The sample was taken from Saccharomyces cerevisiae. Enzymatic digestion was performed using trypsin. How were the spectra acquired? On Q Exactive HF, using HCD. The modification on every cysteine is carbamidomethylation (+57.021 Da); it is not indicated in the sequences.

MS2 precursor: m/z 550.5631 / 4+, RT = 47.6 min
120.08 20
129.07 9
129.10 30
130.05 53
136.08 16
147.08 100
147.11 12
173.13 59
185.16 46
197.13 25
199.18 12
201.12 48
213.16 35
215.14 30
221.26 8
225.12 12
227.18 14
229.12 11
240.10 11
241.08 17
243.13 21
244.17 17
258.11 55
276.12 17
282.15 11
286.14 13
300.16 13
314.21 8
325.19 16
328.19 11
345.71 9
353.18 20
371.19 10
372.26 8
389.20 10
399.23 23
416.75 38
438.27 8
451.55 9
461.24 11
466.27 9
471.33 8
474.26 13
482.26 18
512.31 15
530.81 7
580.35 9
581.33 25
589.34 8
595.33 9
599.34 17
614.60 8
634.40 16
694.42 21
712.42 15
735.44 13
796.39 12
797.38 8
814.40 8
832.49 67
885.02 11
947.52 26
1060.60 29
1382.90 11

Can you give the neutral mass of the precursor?
It comes to 2198.223 Da, via (m/z − 1.00728) × 4.

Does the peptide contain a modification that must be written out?
No reportable modification.

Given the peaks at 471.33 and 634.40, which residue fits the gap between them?
The spacing comes out at 163.07. That corresponds to tyrosine (Y), residue mass 163.06.

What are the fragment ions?
147.11 y1 +K | 244.17 y2 +P | 372.26 y3 +K | 471.33 y4 +V | 634.40 y5 +Y | 735.44 y6 +T | 832.49 y7 +P | 416.75 y7²⁺ | 947.52 y8 +D | 474.26 y8²⁺ | 1060.60 y9 +L | 530.81 y9²⁺ | 580.35 y10²⁺ +V | 243.13 b2 +EI | 300.16 b3 +G | 371.19 b4 +A | 814.40 b8 | 129.10 y1-H2O | 225.12 b2-H2O | 282.15 b3-H2O | 353.18 b4-H2O | 466.27 b5-H2O | 796.39 b8-H2O | 797.38 b8-NH3 | 215.14 a2 | 314.21 int(SLL) | 328.19 int(VLD) | 461.24 int(PTYV) | 589.34 int(PTYVK) | 136.08 imm. Y

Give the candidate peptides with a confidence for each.
EIGAIENSLLVLDPTYVKPK
Estimated probability: 0.99

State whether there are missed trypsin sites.
None were missed.

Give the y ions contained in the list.
y1, y2, y3, y4, y5, y6, y7, y8, y9 and y10.

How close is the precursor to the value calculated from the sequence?
Taking 550.5622 as the calculated m/z, the error equals +1.6 ppm.

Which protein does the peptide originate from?
Nuclear segregation protein BFR1 (BFR1, P38934), residues 288 to 307.